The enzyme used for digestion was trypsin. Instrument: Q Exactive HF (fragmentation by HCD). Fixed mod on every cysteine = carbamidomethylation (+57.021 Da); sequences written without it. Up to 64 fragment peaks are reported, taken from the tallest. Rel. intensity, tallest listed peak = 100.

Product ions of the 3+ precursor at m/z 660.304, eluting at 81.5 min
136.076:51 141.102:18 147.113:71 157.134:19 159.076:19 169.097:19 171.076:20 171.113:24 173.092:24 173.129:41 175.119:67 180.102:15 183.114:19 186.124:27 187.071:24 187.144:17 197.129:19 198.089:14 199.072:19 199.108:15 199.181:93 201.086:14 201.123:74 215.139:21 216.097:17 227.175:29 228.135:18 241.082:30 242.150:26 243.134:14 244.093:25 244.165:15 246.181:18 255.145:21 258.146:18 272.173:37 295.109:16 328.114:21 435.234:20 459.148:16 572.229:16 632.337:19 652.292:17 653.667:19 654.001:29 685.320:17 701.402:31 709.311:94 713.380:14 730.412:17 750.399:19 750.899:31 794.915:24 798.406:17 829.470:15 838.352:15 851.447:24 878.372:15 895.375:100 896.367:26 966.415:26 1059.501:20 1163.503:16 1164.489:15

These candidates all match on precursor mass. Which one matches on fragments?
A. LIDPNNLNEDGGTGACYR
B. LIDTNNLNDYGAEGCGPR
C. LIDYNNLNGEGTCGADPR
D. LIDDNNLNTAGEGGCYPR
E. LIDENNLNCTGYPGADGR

(D)
Totals of matched b and y ions: 2 for A, 4 for B, 3 for C, 11 for D and 2 for E.

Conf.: 99%
Ions assigned:
m/z 136.076: imm Y
m/z 175.119: y1
m/z 199.181: a2
m/z 227.175: b2
m/z 244.093: internal GEG
m/z 255.145: y2-NH3
m/z 272.173: y2
m/z 435.234: y3
m/z 459.148: internal DDNN
m/z 652.292: y5
m/z 685.320: b6
m/z 709.311: y6
m/z 798.406: b7
m/z 838.352: y7
m/z 895.375: y8
m/z 966.415: y9
m/z 1163.503: y11-H2O
m/z 1164.489: y11-NH3